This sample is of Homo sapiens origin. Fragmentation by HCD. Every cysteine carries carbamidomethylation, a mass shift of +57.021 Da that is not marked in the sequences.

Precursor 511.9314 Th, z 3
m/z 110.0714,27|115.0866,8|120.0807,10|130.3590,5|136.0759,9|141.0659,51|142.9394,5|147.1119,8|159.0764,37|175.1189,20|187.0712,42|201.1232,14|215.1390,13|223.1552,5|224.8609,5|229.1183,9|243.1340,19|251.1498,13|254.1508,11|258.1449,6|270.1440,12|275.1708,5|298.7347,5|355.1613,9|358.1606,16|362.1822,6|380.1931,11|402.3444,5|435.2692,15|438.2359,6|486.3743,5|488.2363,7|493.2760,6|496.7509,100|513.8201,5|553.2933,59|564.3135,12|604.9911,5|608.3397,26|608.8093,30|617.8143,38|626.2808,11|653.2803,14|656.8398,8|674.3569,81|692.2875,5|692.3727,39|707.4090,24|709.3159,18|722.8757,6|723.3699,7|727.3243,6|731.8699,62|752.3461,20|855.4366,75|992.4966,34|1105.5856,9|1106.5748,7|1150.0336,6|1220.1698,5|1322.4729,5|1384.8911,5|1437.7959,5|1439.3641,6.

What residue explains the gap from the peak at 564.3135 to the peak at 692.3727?
Subtraction gives 128.0592, which matches the residue mass of glutamine (Q) (128.0586).

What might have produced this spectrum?
1. ADLELHYQEFIR (99%)

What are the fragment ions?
{"175.1189": "y(1)+", "435.2692": "y(3)+", "564.3135": "y(4)+", "692.3727": "y(5)+", "855.4366": "y(6)+", "992.4966": "y(7)+", "496.7509": "y(7)++", "1105.5856": "y(8)+", "553.2933": "y(8)++", "617.8143": "y(9)++", "674.3569": "y(10)++", "731.8699": "y(11)++", "187.0712": "b(2)+", "488.2363": "y(7)-NH3++", "608.8093": "y(9)-H2O++", "159.0764": "a(2)+", "201.1232": "int. DL-CO", "215.1390": "int. LE-CO", "223.1552": "int. LH-CO", "229.1183": "int. DL", "243.1340": "int. LE", "251.1498": "int. LH", "358.1606": "int. DLE", "362.1822": "int. ELH-H2O", "380.1931": "int. ELH", "493.2760": "int. LELH", "110.0714": "immonium H", "120.0807": "immonium F", "136.0759": "immonium Y"}

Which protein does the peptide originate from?
Desmoplakin (DSP, P15924), residues 581 to 592.